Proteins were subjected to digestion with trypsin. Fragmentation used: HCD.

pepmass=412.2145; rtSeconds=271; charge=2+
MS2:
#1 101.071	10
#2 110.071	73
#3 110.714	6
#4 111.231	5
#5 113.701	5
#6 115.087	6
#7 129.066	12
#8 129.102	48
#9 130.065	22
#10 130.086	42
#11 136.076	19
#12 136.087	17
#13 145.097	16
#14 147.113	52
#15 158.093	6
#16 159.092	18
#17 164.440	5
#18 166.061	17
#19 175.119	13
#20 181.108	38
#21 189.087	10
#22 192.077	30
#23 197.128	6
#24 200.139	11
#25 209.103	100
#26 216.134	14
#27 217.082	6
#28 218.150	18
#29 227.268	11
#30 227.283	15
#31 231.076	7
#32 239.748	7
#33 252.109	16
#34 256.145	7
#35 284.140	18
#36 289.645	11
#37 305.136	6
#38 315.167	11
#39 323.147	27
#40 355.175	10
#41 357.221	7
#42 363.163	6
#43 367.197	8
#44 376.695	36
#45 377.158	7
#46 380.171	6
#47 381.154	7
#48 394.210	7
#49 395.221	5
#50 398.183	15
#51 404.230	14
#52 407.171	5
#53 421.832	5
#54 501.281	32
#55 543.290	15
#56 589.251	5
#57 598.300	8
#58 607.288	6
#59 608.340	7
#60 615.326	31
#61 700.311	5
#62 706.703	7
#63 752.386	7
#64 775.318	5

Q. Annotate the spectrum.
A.
ion	m/z
immonium H	110.071
y1-H2O+	129.102
y1-NH3+	130.086
y1+	147.113
immonium W	159.092
a2+	181.108
y2-H2O+	200.139
b2+	209.103
y2+	218.150
internal-HN	252.109
internal-PW-CO	256.145
internal-PW	284.140
b3-H2O+	305.136
b3+	323.147
internal-PWA	355.175
y6++	376.695
internal-NPW	398.183
y3+	404.230
y4+	501.281
b5-NH3+	589.251
y5-NH3+	598.300
y5+	615.326
y6+	752.386

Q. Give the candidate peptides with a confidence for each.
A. {"AHNPWAK": "99%"}